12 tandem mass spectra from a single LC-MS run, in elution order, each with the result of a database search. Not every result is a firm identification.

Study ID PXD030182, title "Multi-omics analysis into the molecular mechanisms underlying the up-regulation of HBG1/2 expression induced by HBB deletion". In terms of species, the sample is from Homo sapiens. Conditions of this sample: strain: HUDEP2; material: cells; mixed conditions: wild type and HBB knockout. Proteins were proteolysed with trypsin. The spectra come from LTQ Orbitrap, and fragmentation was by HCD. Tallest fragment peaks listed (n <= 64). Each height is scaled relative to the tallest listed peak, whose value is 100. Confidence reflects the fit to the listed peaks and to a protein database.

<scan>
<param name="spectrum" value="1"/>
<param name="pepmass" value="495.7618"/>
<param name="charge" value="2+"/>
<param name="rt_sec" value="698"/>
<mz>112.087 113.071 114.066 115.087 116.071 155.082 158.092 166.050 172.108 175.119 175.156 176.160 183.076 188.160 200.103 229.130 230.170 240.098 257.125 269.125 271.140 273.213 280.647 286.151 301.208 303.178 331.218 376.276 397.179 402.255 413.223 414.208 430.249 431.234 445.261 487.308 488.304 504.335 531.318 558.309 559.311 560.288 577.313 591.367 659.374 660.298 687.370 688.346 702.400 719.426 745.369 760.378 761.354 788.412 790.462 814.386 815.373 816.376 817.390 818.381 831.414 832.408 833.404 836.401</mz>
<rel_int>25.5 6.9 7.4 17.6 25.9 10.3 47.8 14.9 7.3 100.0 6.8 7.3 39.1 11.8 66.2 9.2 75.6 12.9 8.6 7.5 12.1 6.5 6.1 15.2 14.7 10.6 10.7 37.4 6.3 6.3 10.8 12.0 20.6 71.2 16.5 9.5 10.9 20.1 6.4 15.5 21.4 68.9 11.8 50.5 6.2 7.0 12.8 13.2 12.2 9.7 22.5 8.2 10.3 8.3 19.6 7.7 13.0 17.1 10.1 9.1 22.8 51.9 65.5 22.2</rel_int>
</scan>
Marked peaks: 112.087: imm. R-NH3, 158.092: y1-NH3, 175.119: y1, 229.130: y2-NH3, 230.170: whole tag, 257.125: internal QGA, 286.151: y3-NH3, 303.178: y3, 331.218: b1, 413.223: y4-H2O, 414.208: y4-NH3, 431.234: y4, 445.261: b2, 560.288: b3, 688.346: b4, 745.369: b5
Plausible peptides: {"[TMT6plex]-TNDQGAR": 0.99}
Error: -0.3 ppm
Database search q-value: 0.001
Residues whose order the peaks leave open: none

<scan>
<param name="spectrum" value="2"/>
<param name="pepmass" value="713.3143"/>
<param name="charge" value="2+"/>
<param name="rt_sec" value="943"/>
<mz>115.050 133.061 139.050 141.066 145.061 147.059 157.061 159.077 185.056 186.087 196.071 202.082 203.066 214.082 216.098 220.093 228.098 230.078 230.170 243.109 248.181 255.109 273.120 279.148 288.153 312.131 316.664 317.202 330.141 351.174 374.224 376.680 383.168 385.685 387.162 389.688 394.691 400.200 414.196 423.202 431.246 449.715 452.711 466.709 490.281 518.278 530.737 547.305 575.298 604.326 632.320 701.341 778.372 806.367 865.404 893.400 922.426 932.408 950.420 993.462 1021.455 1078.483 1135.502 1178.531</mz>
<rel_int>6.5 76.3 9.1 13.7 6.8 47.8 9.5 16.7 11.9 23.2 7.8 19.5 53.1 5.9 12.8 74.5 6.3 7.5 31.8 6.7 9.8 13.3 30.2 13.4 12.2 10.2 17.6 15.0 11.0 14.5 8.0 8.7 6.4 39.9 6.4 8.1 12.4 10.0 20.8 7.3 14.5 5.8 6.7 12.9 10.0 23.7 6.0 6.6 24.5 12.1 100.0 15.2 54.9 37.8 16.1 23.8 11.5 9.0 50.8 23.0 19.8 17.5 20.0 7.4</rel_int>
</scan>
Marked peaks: 115.050: y1-H2O, 133.061: y1, 141.066: internal AS-H2O, 145.061: internal GS, 159.077: internal AS, 186.087: internal GAG, 202.082: y2-H2O, 203.066: y2-NH3, 216.098: internal SGA, 220.093: y2, 230.170: whole tag, 243.109: internal GAGG, 273.120: y3-H2O, 317.202: b1, 330.141: y4-H2O, 374.224: b2, 387.162: y5-H2O, 431.246: b3, 490.281: a4, 518.278: b4, 547.305: a5, 575.298: b5, 604.326: a6, 632.320: b6, 778.372: a7, 806.367: b7, 865.404: a8, 893.400: b8, 922.426: a9, 932.408: b9-H2O, 950.420: b9, 993.462: a10, 1021.455: b10, 1078.483: b11, 1135.502: b12
Plausible peptides: {"[+229.1629]-SGGSGGC[+71.0371]SGAGGASN": 0.90}

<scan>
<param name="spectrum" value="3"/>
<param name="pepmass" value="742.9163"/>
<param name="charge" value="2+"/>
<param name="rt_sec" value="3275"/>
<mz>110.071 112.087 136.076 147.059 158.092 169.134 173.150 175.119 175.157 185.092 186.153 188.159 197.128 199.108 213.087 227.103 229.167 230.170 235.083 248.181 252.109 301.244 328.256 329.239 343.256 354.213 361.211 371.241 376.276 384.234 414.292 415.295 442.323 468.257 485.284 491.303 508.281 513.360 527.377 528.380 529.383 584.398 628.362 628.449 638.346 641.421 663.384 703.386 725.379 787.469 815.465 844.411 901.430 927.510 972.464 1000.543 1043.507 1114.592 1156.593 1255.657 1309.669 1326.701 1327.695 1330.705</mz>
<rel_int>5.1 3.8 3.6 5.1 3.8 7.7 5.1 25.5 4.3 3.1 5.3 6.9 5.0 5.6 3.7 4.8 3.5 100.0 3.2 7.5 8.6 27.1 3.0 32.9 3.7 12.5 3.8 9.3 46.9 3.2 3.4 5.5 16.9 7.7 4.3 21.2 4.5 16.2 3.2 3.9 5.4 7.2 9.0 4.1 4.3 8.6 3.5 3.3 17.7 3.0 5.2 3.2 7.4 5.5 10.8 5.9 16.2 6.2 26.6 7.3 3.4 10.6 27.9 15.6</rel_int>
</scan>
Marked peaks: 112.087: imm. R-NH3, 158.092: y1-NH3, 175.119: y1, 230.170: whole tag, 301.244: a1, 329.239: b1, 354.213: y3-NH3, 371.241: y3, 442.323: b2, 468.257: y4-NH3, 485.284: y4, 513.360: b3, 584.398: b4, 641.421: b5, 787.469: a6, 815.465: b6, 844.411: y7, 901.430: y8, 972.464: y9, 1000.543: b8, 1043.507: y10, 1114.592: b9, 1156.593: y11
Plausible peptides: {"[+229.1629]-VLAAGC[+71.0371]GQNPVR": 0.90}

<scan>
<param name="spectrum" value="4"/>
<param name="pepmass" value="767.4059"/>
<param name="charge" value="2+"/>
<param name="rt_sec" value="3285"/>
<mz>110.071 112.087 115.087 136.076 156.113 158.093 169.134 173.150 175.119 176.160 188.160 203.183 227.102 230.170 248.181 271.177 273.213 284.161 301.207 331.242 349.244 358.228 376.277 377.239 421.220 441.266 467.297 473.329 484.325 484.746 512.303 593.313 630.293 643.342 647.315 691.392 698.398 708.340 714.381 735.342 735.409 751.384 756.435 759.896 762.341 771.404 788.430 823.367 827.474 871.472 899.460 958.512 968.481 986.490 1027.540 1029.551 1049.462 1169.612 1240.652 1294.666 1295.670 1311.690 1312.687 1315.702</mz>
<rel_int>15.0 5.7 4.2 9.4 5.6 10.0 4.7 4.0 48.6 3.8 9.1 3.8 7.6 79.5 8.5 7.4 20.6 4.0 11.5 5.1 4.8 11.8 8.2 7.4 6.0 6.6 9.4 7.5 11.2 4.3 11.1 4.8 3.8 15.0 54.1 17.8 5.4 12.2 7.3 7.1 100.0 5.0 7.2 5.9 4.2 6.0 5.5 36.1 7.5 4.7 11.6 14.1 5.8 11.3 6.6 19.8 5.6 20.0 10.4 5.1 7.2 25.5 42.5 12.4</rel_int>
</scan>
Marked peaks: 112.087: imm. R-NH3, 158.093: y1-NH3, 175.119: y1, 230.170: whole tag, 271.177: y2-NH3, 273.213: a1, 284.161: internal SPV, 301.207: b1, 358.228: b2, 441.266: b3-CH4SO, 467.297: y4-NH3, 484.325: y4, 512.303: b4-CH4SO, 643.342: b5-CH4SO, 714.381: b6-CH4SO, 735.409: precursor-CH4SO 2+, 756.435: y7, 771.404: b7-CH4SO, 827.474: y8, 899.460: b8-CH4SO, 958.512: y9, 986.490: b9-CH4SO, 1029.551: y10, 1169.612: y12-CH4SO
Plausible peptides: {"[TMT6plex]-AGM[Oxidation]AMAGQSPVLR": 0.99}
Error: -2.2 ppm
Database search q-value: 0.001
Residues whose order the peaks leave open: G7-S9, P10-L12

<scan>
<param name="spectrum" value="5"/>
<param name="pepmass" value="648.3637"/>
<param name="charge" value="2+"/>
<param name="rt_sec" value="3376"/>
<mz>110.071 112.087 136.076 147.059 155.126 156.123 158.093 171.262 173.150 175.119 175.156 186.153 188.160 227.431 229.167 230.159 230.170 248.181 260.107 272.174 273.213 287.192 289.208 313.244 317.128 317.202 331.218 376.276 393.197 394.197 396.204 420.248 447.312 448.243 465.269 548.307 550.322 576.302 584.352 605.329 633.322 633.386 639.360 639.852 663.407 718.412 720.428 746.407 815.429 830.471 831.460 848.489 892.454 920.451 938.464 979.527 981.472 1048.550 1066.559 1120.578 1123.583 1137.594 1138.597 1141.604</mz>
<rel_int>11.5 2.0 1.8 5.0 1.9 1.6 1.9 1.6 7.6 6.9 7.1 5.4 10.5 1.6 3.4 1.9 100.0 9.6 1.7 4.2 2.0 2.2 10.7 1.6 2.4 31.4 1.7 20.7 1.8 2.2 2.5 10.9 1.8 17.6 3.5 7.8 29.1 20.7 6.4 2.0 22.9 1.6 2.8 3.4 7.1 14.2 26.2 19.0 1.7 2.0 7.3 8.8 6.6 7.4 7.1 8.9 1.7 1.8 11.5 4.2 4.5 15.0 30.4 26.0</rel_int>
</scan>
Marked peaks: 230.170: whole tag, 260.107: internal MQ, 289.208: a1, 317.128: internal MQG, 317.202: b1, 376.276: y1, 420.248: a2, 448.243: b2, 548.307: a3, 550.322: y2, 576.302: b3, 605.329: a4, 633.322: b4, 639.360: precursor-H2O 2+, 639.852: precursor-NH3 2+, 663.407: y3, 718.412: a5, 720.428: y4, 746.407: b5, 831.460: y5-NH3, 848.489: y5, 892.454: a6, 920.451: b6, 979.527: y6
Plausible peptides: {"[+229.1629]-SMQGLC[+71.0371]K[+229.1629]": 0.90}

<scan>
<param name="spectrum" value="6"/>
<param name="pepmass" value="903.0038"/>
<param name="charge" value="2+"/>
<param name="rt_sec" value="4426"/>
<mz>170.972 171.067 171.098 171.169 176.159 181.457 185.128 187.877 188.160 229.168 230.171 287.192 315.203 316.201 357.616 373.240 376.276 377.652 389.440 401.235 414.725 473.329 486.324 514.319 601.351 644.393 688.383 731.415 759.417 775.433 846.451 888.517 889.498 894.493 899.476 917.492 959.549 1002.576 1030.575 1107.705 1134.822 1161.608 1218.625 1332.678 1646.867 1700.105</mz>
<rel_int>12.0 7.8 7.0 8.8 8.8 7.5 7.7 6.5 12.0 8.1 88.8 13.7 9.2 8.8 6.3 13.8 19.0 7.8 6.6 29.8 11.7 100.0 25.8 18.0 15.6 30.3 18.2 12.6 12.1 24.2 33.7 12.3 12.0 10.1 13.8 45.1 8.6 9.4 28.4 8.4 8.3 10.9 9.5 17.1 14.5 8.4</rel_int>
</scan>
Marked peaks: 185.128: internal AI, 230.171: whole tag, 287.192: b1, 373.240: a2, 376.276: y1, 401.235: b2, 473.329: y2, 486.324: a3, 514.319: b3, 601.351: b4, 644.393: y4, 688.383: b5, 759.417: b6, 775.433: y5, 846.451: b7, 888.517: y6, 889.498: a8, 894.493: precursor-NH3 2+, 899.476: b8-H2O, 917.492: b8, 959.549: y7, 1002.576: a9, 1030.575: b9, 1161.608: b10, 1218.625: b11, 1332.678: b12
Plausible peptides: {"[TMT6plex]-GNLSSASAIMGNPK[TMT6plex]": 0.99}
Error: +0.7 ppm
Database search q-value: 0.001
Residues whose order the peaks leave open: none

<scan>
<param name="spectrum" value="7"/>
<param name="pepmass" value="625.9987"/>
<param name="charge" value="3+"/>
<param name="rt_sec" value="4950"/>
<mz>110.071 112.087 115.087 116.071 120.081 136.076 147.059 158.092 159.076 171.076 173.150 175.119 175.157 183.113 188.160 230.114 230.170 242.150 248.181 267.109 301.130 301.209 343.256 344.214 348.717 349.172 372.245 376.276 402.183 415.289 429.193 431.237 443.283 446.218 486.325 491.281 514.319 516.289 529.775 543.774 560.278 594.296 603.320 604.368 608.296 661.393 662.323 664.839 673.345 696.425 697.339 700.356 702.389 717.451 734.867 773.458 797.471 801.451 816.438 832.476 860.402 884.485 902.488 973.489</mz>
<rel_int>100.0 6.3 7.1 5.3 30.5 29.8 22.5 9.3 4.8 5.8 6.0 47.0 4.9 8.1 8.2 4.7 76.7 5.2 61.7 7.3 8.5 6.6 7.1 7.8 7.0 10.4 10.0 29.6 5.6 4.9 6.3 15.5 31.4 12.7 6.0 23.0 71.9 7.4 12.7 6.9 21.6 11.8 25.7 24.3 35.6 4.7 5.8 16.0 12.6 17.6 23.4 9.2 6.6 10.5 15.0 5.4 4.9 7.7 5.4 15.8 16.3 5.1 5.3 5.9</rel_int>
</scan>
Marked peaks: 110.071: imm. H, 112.087: imm. R-NH3, 136.076: imm. Y, 158.092: y1-NH3, 175.119: y1, 230.170: whole tag, 267.109: internal HE, 301.130: internal YH, 301.209: b1, 349.172: y6 2+, 372.245: b2, 415.289: a3, 431.237: y4, 443.283: b3, 486.325: a4, 514.319: b4, 560.278: y5, 697.339: y6, 773.458: a6, 801.451: b6, 860.402: y7, 884.485: b7-H2O, 973.489: y8
Plausible peptides: {"[+229.1629]-AAAALC[+71.0371]TLYHEAGQR via the M+1 peak": 0.90}

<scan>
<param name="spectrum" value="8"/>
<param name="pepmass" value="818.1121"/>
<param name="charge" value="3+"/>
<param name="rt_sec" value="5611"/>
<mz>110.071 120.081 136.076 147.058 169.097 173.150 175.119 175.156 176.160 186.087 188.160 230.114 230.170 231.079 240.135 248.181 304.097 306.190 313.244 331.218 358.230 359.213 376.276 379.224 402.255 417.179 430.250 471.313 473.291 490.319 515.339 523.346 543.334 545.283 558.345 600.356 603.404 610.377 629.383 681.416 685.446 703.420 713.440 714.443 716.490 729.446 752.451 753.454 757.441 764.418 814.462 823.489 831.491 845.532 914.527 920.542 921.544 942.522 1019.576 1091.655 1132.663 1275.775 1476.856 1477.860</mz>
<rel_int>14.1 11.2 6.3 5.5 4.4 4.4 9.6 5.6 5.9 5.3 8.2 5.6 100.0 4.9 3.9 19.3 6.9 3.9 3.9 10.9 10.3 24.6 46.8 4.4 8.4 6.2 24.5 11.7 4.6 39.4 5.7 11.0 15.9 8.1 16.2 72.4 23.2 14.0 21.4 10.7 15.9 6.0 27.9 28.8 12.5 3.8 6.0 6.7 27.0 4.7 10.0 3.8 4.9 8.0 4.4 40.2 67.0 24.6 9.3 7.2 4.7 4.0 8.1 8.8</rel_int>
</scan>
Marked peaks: 230.170: whole tag, 358.230: b1, 376.276: y1, 417.179: internal LC[+71.0371]E, 471.313: b2, 473.291: y2-NH3, 490.319: y2, 558.345: b3, 603.404: y3, 629.383: b4, 716.490: y4, 729.446: a5, 757.441: b5, 814.462: b6, 845.532: y5, 914.527: a7, 942.522: b7, 1019.576: y6, 1132.663: y7
Plausible peptides: {"[+229.1629]-QLSAQGQM[+15.9949]TQLC[+71.0371]ELINK[+229.1629] via the M+2 peak": 0.90}

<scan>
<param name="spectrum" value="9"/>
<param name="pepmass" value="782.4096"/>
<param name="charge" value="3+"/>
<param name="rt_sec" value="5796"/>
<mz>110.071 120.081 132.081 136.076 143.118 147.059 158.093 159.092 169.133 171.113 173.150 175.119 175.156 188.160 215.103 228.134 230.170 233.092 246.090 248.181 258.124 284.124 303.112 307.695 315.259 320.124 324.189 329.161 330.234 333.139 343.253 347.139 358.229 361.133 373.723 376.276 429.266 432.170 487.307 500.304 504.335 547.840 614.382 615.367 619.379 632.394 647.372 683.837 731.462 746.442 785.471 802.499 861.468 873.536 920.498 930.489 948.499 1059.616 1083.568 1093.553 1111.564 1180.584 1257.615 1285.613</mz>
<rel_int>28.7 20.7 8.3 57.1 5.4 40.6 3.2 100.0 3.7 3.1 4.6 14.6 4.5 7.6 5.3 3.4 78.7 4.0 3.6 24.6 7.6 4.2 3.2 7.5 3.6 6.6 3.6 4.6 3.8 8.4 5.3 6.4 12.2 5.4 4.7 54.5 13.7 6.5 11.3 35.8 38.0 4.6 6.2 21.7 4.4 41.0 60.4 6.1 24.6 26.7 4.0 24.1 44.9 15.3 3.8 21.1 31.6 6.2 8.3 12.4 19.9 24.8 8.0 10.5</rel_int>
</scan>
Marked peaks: 120.081: imm. F, 136.076: imm. Y, 143.118: internal AV-CO, 159.092: imm. W, 171.113: internal AV, 215.103: internal VD, 228.134: internal VQ, 230.170: whole tag, 258.124: internal WA, 329.161: internal WAA, 330.234: a1, 333.139: internal C[+71.0371]W-CO, 358.229: b1, 361.133: internal C[+71.0371]W, 376.276: y1, 429.266: b2, 432.170: internal C[+71.0371]WA, 487.307: y2-NH3, 500.304: b3, 504.335: y2, 614.382: y3-H2O, 615.367: y3-NH3, 619.379: a4, 632.394: y3, 647.372: b4, 731.462: y4, 746.442: b5, 785.471: y5-NH3, 802.499: y5, 861.468: b6, 873.536: y6, 920.498: a7, 930.489: b7-H2O, 948.499: b7, 1059.616: y7, 1083.568: a8, 1093.553: b8-H2O, 1111.564: b8, 1257.615: a9, 1285.613: b9
Plausible peptides: {"[+229.1629]-QAAFVDSYC[+71.0371]WAAVQQK[+229.1629] via the M+1 peak": 0.90}

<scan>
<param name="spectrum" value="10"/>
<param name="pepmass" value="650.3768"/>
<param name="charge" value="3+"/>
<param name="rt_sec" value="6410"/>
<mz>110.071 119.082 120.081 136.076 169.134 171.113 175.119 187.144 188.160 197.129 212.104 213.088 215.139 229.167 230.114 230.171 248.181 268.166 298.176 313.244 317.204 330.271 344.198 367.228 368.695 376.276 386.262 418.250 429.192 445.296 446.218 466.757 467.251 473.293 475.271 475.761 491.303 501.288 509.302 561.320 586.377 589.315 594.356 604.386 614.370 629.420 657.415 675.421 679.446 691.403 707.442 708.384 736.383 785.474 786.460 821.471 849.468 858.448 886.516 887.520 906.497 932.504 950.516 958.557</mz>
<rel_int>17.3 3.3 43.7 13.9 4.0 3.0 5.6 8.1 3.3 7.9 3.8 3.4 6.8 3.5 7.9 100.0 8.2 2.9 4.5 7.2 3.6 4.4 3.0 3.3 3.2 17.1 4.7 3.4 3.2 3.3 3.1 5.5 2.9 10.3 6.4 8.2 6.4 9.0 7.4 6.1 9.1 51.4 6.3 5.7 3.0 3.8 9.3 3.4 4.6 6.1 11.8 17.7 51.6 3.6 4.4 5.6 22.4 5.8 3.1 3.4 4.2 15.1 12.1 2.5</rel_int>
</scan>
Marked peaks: nothing assigned
Plausible peptides: no reliable match

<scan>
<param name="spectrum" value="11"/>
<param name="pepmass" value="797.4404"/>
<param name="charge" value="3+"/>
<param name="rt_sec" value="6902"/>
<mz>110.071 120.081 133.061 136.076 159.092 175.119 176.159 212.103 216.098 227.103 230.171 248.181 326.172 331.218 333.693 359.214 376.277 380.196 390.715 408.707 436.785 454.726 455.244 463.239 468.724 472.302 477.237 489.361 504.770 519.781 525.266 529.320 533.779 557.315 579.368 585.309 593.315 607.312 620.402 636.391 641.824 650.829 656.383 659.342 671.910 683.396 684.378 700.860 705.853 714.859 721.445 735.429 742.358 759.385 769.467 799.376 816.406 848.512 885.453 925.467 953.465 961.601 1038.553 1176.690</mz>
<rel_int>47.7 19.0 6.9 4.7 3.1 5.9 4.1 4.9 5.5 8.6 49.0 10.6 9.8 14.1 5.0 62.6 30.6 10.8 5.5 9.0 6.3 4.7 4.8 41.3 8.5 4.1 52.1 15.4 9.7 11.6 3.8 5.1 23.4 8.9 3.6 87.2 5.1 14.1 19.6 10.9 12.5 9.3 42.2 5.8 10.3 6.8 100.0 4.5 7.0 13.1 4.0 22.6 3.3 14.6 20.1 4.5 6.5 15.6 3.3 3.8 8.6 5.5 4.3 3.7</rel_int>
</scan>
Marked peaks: 110.071: imm. H, 120.081: imm. F, 216.098: internal SQ, 230.171: whole tag, 359.214: y4-H2O 2+, 376.277: y1, 380.196: b4 2+, 408.707: b5 2+, 455.244: internal GHLF, 468.724: b6-NH3 2+, 472.302: y6-H2O 2+, 477.237: b6 2+, 489.361: y2, 525.266: b7-NH3 2+, 533.779: b7 2+, 607.312: b8 2+, 620.402: y3, 641.824: b9-H2O 2+, 650.829: b9 2+, 705.853: b10-H2O 2+, 714.859: b10 2+, 735.429: y4, 742.358: b4-NH3, 759.385: b4, 799.376: b5-NH3, 816.406: b5, 848.512: y5, 885.453: b13 2+, 925.467: a6, 953.465: b6, 961.601: y6, 1176.690: y8
Plausible peptides: {"[TMT6plex]-REEDGHLFSQLLDMLK[TMT6plex] via the M+1 peak": 0.99}
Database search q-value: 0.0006
Residues whose order the peaks leave open: R1-D4

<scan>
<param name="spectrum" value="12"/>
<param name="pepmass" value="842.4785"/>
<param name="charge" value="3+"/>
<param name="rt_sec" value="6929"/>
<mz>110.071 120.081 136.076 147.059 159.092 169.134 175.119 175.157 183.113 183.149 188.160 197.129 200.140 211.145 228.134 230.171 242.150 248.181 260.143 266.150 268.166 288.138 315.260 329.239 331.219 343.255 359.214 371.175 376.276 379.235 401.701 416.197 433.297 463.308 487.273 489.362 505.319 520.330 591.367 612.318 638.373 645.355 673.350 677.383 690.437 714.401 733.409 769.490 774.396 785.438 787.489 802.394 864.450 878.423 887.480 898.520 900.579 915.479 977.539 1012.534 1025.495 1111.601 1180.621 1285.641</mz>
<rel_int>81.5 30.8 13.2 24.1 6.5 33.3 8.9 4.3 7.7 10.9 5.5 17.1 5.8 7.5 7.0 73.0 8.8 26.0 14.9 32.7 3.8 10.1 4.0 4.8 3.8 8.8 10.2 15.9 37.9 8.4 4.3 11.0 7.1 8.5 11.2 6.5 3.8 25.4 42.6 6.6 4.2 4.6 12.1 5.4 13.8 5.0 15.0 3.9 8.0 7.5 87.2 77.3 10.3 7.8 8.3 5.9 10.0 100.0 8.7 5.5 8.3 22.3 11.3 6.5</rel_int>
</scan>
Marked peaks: 159.092: imm. W, 169.134: internal PV-CO, 183.149: internal IP-CO, 197.129: internal PV, 200.140: internal QV-CO, 211.145: internal IP, 228.134: internal QV, 230.171: whole tag, 242.150: internal IQ, 260.143: internal C[+71.0371]I-CO, 268.166: internal PVA, 288.138: internal C[+71.0371]I, 331.219: a1, 359.214: b1, 371.175: internal PVC[+71.0371], 376.276: y1, 416.197: internal C[+71.0371]IQ, 463.308: y2, 487.273: b2, 520.330: y3, 591.367: y4, 612.318: internal PVC[+71.0371]IQ, 645.355: a3, 673.350: b3, 690.437: y5, 774.396: a4, 787.489: y6, 802.394: b4, 887.480: a5, 900.579: y7, 915.479: b5, 1012.534: b6, 1111.601: b7, 1285.641: b8
Plausible peptides: {"[+229.1629]-EQWEIPVC[+71.0371]IQVIPVAGSK[+229.1629]": 0.90}